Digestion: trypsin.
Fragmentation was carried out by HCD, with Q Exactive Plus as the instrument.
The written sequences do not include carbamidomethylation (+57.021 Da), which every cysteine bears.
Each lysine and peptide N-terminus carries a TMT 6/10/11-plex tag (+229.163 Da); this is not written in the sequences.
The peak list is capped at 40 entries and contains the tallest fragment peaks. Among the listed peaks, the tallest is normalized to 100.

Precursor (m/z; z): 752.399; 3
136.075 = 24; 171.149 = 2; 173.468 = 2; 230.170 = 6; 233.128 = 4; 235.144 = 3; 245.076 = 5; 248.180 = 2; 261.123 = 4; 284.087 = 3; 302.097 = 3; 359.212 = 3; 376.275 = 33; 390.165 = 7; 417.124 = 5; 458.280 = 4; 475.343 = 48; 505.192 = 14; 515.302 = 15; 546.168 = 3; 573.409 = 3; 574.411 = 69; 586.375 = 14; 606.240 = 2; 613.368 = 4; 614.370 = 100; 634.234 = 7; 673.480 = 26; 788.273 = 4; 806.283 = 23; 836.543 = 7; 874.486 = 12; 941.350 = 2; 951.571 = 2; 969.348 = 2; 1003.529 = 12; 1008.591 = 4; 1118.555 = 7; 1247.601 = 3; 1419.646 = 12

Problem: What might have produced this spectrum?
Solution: EVGVPYEDEGDYVVVK
Probability: 0.99
Lower-ranked matches: none close

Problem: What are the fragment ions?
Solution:
136.08	immonium Y
230.17	intact tag
233.13	internal-PY-CO
245.08	internal-ED
261.12	internal-PY
284.09	internal-DEG-H2O
302.10	internal-DEG
359.21	b1
376.28	y1
390.17	internal-PYE
417.12	internal-DEGD
458.28	b2
475.34	y2
505.19	internal-PYED
515.30	b3
574.41	y3
586.38	a4
614.37	b4
634.23	internal-PYEDE
673.48	y4
836.54	y5
874.49	b6
951.57	y6
1003.53	b7
1008.59	y7
1118.56	b8
1247.60	b9
1419.65	b11

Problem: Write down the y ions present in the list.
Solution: y1, y2, y3, y4, y5, y6 and y7.

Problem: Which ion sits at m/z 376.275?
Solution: m/z 376.275 is y1: the last residue (K), charge 1+.